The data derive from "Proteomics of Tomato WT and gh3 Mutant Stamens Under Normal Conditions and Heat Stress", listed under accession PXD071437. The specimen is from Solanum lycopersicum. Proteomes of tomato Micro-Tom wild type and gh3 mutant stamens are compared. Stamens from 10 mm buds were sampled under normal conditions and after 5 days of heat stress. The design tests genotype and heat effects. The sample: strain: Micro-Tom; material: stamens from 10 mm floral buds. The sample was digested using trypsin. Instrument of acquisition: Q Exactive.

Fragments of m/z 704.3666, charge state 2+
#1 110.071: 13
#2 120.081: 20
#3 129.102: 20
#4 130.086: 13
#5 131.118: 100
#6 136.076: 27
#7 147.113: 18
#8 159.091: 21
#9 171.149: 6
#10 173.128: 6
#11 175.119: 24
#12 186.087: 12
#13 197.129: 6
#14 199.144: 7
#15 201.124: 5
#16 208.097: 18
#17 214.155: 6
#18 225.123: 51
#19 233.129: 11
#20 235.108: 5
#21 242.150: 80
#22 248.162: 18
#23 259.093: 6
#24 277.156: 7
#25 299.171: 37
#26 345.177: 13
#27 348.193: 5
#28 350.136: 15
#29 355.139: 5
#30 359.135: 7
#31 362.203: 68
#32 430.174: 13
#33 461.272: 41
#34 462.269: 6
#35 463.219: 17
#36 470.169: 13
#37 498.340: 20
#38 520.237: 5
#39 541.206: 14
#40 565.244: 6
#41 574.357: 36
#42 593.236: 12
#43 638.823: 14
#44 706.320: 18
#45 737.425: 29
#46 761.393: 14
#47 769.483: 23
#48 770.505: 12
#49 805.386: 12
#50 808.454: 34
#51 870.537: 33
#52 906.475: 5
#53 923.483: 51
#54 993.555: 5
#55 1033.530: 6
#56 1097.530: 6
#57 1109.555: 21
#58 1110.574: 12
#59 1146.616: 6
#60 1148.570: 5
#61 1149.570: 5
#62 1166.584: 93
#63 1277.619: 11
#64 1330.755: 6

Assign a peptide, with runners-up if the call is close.
LQGWDAYLVNTK [99%]

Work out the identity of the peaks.
y10 1166.584
b2 242.150
y3 362.203
b2-NH3 225.123
y8 923.483
y4 461.272
b3 299.171
y5 574.357
y7 808.454
y6 737.425
imm(Y) 136.076
y9 1109.555
imm(W) 159.091
y1-H2O 129.102
y2 248.162
y1 147.113
internal DAYL 463.219
internal DAY 350.136
y11-H2O++ 638.823
internal GWDA 430.174
y1-NH3 130.086
y3-NH3 345.177
internal QG 186.087
y11-NH3 1277.619
internal YL 277.156
internal GWD 359.135
a2 214.155
y10-H2O M+1 1149.570
internal AYL 348.193
y10-H2O 1148.570
internal AY 235.108

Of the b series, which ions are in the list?
b2 and b3.

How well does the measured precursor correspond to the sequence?
The m/z calculates to 704.3670, so the error is -0.5 ppm.

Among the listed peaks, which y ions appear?
y1, y2, y3, y4, y5, y6, y7, y8, y9 and y10.

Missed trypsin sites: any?
There are none.